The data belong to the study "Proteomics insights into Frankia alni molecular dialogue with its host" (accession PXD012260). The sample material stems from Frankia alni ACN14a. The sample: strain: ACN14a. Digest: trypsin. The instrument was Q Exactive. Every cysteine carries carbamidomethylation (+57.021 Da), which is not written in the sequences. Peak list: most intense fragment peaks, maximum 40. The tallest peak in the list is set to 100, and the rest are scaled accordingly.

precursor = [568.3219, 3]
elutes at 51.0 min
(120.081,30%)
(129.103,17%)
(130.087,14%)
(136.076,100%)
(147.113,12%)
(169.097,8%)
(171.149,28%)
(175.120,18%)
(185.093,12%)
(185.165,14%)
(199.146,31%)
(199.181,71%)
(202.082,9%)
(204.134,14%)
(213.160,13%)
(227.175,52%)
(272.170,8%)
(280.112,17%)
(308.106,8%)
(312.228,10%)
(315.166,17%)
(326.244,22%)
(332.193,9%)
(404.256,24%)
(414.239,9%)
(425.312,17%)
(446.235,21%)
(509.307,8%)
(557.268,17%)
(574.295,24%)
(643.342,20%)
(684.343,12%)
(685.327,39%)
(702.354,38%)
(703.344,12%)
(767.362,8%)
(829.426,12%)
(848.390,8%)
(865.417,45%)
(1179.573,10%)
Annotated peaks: 147.113 = y1 +K | 204.134 = y2 +G | 332.193 = y3 +Q | 446.235 = y4 +N | 574.295 = y5 +Q | 702.354 = y6 +Q | 865.417 = y7 +Y | 1179.573 = y10 +SNL | 227.175 = b2 +LL | 326.244 = b3 +V | 425.312 = b4 +V | 129.103 = y1-H2O | 130.087 = y1-NH3 | 315.166 = y3-NH3 | 557.268 = y5-NH3 | 685.327 = y6-NH3 | 848.390 = y7-NH3 | 199.181 = a2 | 171.149 = internal VV-CO | 185.165 = internal LV-CO | 199.146 = internal VV | 202.082 = internal SN | 213.160 = internal LV | 312.228 = internal LVV | 136.076 = imm Y
Peptide call: LLVVVSNLYQQNQGK, very high
Modified residues: none
Molecular formula: C76H127N21O23
Mass error: +1.5 ppm
Matched intensity: 76%
Cleavages seen: 11 of 14
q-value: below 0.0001
Protein match: Halogenase (FRAAL4634, Q0RGW0)
Residues: 352-366
Taxon: Frankia alni
Neutral mass: 1701.944 Da